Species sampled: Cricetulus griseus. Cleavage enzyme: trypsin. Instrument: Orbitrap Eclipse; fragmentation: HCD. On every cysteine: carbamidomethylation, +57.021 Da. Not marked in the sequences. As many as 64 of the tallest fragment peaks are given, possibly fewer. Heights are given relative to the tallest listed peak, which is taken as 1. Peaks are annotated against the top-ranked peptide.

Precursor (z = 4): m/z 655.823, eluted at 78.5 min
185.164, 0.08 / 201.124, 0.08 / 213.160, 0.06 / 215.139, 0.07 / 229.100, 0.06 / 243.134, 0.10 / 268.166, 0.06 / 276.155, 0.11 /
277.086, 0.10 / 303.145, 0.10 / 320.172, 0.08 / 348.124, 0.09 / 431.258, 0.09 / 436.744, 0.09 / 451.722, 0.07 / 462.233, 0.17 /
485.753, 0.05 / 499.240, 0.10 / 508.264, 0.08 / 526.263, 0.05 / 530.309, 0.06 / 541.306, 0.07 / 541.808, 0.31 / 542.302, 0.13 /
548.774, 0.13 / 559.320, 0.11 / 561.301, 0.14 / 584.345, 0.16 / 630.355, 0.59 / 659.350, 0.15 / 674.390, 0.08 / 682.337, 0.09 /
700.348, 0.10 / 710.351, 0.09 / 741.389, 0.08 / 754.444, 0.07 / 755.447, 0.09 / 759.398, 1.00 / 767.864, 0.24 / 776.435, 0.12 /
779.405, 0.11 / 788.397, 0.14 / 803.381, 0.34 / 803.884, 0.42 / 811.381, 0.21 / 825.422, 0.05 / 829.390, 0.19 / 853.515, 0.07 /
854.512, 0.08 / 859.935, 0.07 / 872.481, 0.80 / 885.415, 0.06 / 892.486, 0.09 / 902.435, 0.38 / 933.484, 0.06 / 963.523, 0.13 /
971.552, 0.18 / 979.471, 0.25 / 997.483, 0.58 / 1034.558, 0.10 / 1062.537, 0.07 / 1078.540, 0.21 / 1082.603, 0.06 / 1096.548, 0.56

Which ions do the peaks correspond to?
276.155 [y2], 303.145 [b2-NH3], 320.172 [b2], 451.722 [b7²⁺], 462.233 [y3], 508.264 [b8²⁺], 530.309 [b4], 561.301 [y4], 659.350 [b5], 674.390 [y5], 710.351 [y11²⁺], 755.447 [y6-H2O], 767.864 [y12²⁺], 788.397 [b6], 803.381 [y13²⁺], 803.884 [y13²⁺ iso1], 885.415 [b7-NH3], 902.435 [b7], 933.484 [y7], 1062.537 [y8]

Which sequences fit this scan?
YRPLEENLADNDKECVIVWEK, probability 0.99
Likely interfering peptide: EDLDKVEPAVIEAQNAVK (3+, m/z 656.68): 431.258 [y4], 559.320 [y5], 630.355 [y6], 700.348 [b6], 759.398 [y7], 829.390 [b7], 872.481 [y8], 971.552 [y9], 997.483 [b9], 1096.548 [b10]